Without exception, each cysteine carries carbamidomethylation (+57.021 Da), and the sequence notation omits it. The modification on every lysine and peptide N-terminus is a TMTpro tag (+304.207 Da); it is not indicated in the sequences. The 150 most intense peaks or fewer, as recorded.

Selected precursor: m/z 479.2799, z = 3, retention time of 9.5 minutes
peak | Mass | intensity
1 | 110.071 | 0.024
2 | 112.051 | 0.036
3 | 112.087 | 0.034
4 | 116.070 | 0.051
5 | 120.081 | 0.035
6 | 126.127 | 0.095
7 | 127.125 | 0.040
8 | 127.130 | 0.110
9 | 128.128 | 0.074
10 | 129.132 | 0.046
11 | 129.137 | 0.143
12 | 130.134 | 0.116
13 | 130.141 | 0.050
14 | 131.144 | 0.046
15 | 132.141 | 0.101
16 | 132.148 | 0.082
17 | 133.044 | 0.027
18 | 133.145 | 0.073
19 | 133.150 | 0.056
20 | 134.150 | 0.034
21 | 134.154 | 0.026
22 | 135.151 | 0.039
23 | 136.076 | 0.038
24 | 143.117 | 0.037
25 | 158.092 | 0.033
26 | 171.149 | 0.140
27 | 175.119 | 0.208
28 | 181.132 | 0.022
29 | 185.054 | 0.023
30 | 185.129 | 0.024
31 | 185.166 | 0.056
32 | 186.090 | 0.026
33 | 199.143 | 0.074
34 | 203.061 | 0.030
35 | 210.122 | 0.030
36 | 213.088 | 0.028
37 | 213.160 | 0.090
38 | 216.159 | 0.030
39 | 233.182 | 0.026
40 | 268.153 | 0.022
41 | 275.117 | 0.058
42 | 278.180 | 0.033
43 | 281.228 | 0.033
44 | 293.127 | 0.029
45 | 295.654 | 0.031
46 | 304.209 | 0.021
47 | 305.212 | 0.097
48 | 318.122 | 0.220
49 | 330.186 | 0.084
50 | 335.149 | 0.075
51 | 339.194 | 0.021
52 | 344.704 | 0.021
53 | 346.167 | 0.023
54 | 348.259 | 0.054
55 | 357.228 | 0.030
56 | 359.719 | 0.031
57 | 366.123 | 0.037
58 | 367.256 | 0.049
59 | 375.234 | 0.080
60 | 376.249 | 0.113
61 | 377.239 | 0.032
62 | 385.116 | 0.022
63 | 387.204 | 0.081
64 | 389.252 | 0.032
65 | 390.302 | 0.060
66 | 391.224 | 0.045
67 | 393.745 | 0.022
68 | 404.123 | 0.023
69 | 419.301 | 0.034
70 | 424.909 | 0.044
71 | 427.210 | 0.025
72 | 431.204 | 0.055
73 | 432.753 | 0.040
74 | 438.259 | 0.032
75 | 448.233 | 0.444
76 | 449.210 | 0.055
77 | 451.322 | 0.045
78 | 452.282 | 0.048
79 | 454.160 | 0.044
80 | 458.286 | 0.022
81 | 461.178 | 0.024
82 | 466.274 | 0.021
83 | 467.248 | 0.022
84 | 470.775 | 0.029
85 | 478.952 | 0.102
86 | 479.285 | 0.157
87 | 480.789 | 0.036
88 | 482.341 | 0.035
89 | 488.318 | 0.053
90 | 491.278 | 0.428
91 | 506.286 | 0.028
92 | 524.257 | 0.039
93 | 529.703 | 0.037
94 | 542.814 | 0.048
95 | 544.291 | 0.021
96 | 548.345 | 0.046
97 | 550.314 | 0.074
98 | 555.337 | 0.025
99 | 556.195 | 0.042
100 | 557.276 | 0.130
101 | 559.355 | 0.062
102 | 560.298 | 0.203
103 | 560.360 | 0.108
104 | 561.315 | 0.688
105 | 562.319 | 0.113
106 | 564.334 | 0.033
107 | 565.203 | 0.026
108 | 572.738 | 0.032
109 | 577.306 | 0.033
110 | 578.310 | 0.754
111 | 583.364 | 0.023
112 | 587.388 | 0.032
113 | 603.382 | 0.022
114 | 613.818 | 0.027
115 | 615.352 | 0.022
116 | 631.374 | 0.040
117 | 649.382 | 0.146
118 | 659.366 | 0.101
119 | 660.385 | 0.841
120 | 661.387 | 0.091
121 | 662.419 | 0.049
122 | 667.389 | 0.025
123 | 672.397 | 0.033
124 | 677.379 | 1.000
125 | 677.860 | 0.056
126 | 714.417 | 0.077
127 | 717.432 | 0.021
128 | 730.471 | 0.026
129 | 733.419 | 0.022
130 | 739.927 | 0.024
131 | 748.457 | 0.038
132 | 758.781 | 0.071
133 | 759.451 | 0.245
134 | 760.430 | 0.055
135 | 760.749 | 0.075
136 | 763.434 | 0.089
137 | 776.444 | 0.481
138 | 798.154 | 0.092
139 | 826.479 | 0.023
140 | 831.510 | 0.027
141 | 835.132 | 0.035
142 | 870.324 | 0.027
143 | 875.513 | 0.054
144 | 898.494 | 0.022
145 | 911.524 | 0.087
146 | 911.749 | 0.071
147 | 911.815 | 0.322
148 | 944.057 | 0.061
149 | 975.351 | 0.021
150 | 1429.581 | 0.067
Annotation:
- 677.379: b4
- 660.385: y5
- 578.310: b3
- 561.315: y4
- 776.444: b5
- 448.233: y3
- 491.278: b2
- 759.451: y6
- 318.122: y2-17
- 175.119: y1
- 560.298: b3-18
- 649.382: a4
- 129.137: reporter ion
- 171.149: internal VV-28
- 130.134: reporter ion
- 562.319: y4 iso1
- 376.249: b1
- 127.130: reporter ion
- 659.366: b4-18
- 132.141: reporter ion
- 305.212: tag ion
- 126.127: reporter ion
- 661.387: y5 iso1
- 213.160: internal VL
- 132.148: reporter ion
- 387.204: internal LLC
- 335.149: y2
- 550.314: a3
- 128.128: reporter ion
- 199.143: internal VV
- 133.145: reporter ion
- 133.150: reporter ion
- 185.166: internal VL-28
- 431.204: y3-17
- 875.513: b6
- 348.259: a1
- 130.141: reporter ion
- 131.144: reporter ion
- 129.132: reporter ion
- 127.125: reporter ion
- 135.151: reporter ion
- 134.150: reporter ion
- 112.087: imm. R-17
- 158.092: y1-17
- 133.044: imm. C(cam)
- 134.154: reporter ion
- 544.291: y4-17
Top candidate: ADSVVVLLCR (firm, 99%)
Mods: only the fixed ones; Matched intensity: 64%; Order taken from the database: none

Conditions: The sample originates from Homo sapiens. Sample details: run type: fraction series; material: spinal cord tissue; extract: high-pH reversed-phase peptide fraction; fraction: 05. Protease: trypsin. Recorded with HCD fragmentation (instrument: Orbitrap Astral).